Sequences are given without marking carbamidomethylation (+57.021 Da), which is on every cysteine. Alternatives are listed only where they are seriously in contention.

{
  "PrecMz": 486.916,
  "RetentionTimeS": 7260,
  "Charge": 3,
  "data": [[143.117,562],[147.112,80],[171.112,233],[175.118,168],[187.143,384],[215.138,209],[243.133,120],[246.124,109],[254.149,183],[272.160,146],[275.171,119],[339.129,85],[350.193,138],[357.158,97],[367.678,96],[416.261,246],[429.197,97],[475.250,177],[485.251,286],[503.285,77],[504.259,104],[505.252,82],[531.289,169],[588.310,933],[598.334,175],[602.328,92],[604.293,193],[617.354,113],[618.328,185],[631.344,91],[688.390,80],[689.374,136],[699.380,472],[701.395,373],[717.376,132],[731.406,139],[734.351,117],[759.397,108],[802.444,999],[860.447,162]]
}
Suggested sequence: LEADLAELEAEGAK
Confidence: very high, 99%
Alternative assignments: none close
Formula: C62H103N15O25 | Bond coverage: 7 of 13 | Protein's organism: Mycobacterium tuberculosis | Observed mass: 1457.726 Da
Peak assignments: 147.112 is y(1) +K; 275.171 is y(3) +GA; 475.250 is y(5) +AE; 604.293 is y(6) +E; 717.376 is y(7) +L; 243.133 is b(2) +LE; 429.197 is b(4) +AD; 215.138 is a(2)
Further peaks fit a co-eluting peptide: AVTLGDLQR (2+), giving 171.112 is b(2); 175.118 is y(1); 272.160 is b(3); 416.261 is y(3); 531.289 is y(4); 588.310 is y(5); 701.395 is y(6); 802.444 is y(7)

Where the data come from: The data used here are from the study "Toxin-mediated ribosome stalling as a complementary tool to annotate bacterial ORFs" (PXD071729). The sample was prepared from Mycobacterium tuberculosis H37Rv. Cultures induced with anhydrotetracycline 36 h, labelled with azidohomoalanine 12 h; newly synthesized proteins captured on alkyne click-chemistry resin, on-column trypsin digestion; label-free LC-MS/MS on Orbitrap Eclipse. The digest was prepared with trypsin. The instrument in this experiment was Orbitrap Eclipse.